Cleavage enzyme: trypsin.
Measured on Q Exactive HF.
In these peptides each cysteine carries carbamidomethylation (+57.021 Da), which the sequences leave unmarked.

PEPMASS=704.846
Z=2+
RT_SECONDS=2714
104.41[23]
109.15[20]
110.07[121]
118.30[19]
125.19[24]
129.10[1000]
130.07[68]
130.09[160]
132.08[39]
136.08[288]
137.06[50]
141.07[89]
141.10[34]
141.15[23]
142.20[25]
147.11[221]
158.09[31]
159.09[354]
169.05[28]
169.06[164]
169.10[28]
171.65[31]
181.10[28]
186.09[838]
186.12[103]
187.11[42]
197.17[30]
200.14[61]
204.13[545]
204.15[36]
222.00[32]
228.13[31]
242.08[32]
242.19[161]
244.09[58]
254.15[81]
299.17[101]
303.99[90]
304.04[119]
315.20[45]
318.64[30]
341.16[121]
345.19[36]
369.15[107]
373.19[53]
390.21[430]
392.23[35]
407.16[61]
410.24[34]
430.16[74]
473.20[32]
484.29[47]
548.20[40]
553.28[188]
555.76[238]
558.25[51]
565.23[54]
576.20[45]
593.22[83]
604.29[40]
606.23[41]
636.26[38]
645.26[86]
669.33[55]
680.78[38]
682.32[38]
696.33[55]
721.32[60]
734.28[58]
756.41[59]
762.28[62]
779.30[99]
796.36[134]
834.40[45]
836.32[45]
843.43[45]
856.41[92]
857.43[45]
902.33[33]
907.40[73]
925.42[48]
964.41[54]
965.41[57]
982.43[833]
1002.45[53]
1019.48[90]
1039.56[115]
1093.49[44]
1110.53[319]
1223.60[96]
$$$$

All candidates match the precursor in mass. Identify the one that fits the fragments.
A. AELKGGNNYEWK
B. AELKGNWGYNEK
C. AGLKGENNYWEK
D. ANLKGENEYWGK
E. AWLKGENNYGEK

Selected: D, ANLKGENEYWGK.

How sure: secure, 99%
Identified fragments: y1-H2O+ (129.10), y1-NH3+ (130.09), immonium Y (136.08), y1+ (147.11), a2+ (158.09), immonium W (159.09), b2-NH3+ (169.06), b2+ (186.09), y2-H2O+ (186.12), y2-NH3+ (187.11), int(NL-CO) (200.14), y2+ (204.13), int(NL) (228.13), int(LK) (242.19), int(EN) (244.09), b3+ (299.17), y3-NH3+ (373.19), y3+ (390.21), int(NEY) (407.16), b4-NH3+ (410.24), int(GENE) (430.16), b5+ (484.29), y4+ (553.28), y9++ (555.76), y11++ (669.33), y5+ (682.32), parent-NH3++ (696.33), y6+ (796.36), b8+ (856.41), y7-H2O+ (907.40), y8-H2O+ (964.41), y8-NH3+ (965.41), y8+ (982.43), b9-NH3+ (1002.45), b9+ (1019.48), y9-NH3+ (1093.49), y9+ (1110.53), y10+ (1223.60)